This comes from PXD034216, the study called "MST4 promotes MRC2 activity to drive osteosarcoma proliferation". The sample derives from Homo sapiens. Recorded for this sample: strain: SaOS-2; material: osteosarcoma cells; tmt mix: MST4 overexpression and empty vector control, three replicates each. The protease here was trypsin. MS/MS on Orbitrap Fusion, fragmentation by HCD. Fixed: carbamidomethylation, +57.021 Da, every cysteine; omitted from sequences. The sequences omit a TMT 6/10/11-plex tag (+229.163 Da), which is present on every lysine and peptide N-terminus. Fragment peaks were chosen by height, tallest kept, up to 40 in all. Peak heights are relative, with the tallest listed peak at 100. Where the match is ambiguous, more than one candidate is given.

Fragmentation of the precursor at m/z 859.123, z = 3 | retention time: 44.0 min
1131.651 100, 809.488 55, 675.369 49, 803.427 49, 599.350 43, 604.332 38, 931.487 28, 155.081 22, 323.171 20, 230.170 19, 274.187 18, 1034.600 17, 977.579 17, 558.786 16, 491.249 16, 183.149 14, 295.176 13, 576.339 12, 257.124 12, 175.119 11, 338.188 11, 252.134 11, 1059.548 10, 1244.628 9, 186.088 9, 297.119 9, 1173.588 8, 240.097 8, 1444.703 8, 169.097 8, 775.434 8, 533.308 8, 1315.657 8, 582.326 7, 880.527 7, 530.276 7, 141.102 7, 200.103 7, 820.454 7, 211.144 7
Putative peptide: TCIAQQQGGAAEPGPAPIPVEVR - confident, 99%
PTMs: only the fixed ones
Monoisotopic mass: 2574.3427 Da
Intensity explained: 90%
Bonds covered: 17 of 22
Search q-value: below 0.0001
Species: Homo sapiens
Interpreted peaks:
1131.651 100 [y11+], 809.488 55 [y7+], 675.369 49 [b4+], 803.427 49 [b5+], 599.350 43 [y5+], 604.332 38 [b3+], 931.487 28 [b6+], 155.081 22 [int(PG)], 323.171 20 [int(PGPA)], 230.170 19 [intact tag], 274.187 18 [y2+], 1034.600 17 [y10+], 977.579 17 [y9+], 558.786 16 [?], 491.249 16 [b2+], 183.149 14 [int(PI-CO)], 295.176 13 [?], 576.339 12 [a3+], 257.124 12 [int(QQ)], 175.119 11 [y1+], 338.188 11 [?], 252.134 11 [int(PGP)], 1059.548 10 [b7+], 1244.628 9 [b10+], 186.088 9 [int(QG)], 297.119 9 [?], 1173.588 8 [b9+], 240.097 8 [?], 1444.703 8 [b12+], 169.097 8 [int(PA)], 775.434 8 [a5+], 533.308 8 [int(PGPAPI)], 1315.657 8 [b11+], 582.326 7 [y5-NH3+], 880.527 7 [y8+], 530.276 7 [?], 141.102 7 [int(PA-CO)], 200.103 7 [int(AQ)], 820.454 7 [?], 211.144 7 [int(PI)]